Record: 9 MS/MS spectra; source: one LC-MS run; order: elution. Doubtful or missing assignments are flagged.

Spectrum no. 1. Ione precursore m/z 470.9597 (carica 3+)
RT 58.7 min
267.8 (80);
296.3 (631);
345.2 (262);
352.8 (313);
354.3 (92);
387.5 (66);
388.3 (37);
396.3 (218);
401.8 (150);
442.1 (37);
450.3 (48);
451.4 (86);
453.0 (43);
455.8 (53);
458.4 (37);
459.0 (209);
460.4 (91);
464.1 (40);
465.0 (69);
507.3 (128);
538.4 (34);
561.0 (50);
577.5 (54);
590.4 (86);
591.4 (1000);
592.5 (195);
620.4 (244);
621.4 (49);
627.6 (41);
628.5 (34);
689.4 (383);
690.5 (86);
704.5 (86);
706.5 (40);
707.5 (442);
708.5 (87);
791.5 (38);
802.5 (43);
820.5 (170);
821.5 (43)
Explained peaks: none made
Potential peptides: none found
Measured neutral mass: 1409.857 Da

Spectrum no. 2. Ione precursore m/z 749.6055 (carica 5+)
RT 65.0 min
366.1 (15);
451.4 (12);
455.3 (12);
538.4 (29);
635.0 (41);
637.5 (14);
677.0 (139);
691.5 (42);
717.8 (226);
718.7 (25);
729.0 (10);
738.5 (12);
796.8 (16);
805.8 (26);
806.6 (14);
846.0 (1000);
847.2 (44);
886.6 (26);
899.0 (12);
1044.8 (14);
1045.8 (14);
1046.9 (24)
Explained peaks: none made
Potential peptides: no reliable match
Measured neutral mass: 3742.991 Da

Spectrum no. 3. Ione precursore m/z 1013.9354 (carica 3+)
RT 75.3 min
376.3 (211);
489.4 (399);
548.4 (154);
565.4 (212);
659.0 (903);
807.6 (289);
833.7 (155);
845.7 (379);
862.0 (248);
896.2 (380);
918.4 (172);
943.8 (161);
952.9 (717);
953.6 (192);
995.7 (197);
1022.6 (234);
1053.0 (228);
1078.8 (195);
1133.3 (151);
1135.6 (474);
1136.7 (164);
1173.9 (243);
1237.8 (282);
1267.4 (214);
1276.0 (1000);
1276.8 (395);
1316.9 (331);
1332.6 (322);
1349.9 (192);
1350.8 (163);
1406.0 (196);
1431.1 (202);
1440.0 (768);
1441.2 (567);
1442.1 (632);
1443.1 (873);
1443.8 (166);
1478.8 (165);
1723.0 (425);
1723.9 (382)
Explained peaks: none made
Potential peptides: not identified
Measured neutral mass: 3038.784 Da

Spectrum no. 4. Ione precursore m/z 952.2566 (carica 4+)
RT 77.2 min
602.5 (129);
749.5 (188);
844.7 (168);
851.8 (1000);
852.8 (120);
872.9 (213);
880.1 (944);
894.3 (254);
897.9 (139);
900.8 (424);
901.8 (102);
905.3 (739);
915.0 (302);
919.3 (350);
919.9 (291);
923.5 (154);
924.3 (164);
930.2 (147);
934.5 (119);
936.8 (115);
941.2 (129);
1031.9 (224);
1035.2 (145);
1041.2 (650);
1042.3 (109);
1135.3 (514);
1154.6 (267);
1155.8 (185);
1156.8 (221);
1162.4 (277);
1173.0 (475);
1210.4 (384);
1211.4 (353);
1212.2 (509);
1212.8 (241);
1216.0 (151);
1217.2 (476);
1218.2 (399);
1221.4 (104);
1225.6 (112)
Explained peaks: none made
Potential peptides: unidentified
Measured neutral mass: 3804.997 Da

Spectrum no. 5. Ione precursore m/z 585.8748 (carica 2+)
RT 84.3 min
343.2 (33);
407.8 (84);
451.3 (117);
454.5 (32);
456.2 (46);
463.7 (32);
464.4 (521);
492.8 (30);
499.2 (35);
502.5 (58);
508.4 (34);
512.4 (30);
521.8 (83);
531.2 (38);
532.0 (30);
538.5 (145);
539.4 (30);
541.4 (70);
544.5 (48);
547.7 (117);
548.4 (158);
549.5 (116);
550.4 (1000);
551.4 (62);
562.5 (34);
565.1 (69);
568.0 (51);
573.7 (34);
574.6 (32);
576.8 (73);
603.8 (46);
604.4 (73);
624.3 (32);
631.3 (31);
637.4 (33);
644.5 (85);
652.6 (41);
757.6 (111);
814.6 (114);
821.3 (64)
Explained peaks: none made
Potential peptides: unassigned
Measured neutral mass: 1169.735 Da

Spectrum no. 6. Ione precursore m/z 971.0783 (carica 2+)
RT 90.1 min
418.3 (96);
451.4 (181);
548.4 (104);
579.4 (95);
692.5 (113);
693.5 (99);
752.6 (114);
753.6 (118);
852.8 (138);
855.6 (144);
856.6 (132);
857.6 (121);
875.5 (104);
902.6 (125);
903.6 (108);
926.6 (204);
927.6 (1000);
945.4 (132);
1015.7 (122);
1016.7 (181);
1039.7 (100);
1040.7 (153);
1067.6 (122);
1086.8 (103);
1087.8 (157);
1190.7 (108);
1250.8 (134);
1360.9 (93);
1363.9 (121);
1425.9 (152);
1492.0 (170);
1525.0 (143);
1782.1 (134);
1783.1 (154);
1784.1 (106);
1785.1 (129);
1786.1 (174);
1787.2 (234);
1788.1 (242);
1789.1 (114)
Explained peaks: y(1) at 451.4, y(4) at 752.6, b(2) at 548.4, b(5) at 875.5
Potential peptides: {"[+304.2071]-GWLTISNIGIMK[+304.2071]": "fair"}
Measured neutral mass: 1940.142 Da

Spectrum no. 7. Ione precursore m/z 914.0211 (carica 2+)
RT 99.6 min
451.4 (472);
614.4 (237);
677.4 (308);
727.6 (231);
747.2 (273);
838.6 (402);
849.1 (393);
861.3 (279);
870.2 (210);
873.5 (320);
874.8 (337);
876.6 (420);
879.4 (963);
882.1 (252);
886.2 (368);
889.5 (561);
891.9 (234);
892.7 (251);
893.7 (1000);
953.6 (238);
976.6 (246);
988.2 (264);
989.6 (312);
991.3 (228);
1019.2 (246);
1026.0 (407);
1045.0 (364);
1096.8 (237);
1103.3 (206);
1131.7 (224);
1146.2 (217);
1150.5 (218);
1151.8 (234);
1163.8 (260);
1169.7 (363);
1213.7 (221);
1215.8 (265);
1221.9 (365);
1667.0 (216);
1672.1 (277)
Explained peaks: none made
Potential peptides: unidentified
Measured neutral mass: 1826.028 Da

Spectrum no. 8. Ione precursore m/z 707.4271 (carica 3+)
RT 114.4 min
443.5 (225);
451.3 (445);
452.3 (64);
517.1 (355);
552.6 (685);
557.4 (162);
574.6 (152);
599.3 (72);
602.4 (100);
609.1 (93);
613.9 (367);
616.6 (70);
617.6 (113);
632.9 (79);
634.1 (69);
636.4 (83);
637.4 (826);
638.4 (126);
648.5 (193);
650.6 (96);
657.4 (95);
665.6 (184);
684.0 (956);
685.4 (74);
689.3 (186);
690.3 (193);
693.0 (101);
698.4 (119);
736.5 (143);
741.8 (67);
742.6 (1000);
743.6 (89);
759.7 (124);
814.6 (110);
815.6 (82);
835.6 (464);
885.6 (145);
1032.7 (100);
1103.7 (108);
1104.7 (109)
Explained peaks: y(1) at 451.3, y(2) at 637.4, y(3) at 736.5, b(5) at 885.6, b(7)++ at 557.4, b(8)++ at 613.9, b(9)++ at 657.4, b(10)++ at 693.0, b(11)++ at 742.6, b(12)++ at 835.6, y(7)-NH3 at 1103.7, b(9)-H2O++ at 648.5, b(10)-H2O++ at 684.0, y(1) isotope at 452.3, y(2) isotope at 638.4
Potential peptides: {"[+304.2071]-IQPLEDIISAVWK[+304.2071]": "good"}
Chemical formula: C87[13C]14H164N18[15N]4O26
Precursor error: +2.7 ppm
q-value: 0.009
Measured neutral mass: 2119.259 Da

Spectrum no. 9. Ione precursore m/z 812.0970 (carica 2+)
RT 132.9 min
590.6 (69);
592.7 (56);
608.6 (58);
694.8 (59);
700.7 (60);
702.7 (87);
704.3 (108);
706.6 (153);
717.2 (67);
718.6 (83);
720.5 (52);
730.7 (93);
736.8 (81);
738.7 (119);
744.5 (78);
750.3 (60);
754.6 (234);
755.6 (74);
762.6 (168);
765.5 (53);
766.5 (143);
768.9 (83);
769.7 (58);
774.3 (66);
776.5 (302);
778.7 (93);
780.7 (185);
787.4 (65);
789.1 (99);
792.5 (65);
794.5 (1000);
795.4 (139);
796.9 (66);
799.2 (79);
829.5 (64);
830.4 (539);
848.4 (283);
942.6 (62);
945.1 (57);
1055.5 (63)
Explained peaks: none made
Potential peptides: unknown
Measured neutral mass: 1622.179 Da

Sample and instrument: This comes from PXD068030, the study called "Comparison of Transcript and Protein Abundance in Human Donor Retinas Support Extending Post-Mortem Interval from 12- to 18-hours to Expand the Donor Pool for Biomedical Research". Source organism: Homo sapiens. Sample conditions: material: retina (macular punch inferior to fovea); mixed in multiplex: post-mortem interval 12 h and 18 h, 7 donors; fraction: high pH fraction 40% acetonitrile. Proteolytic enzyme: trypsin. Peptides were fragmented with CID and the spectra were recorded on Orbitrap Eclipse. Fragment m/z values are accurate only to about 0.5.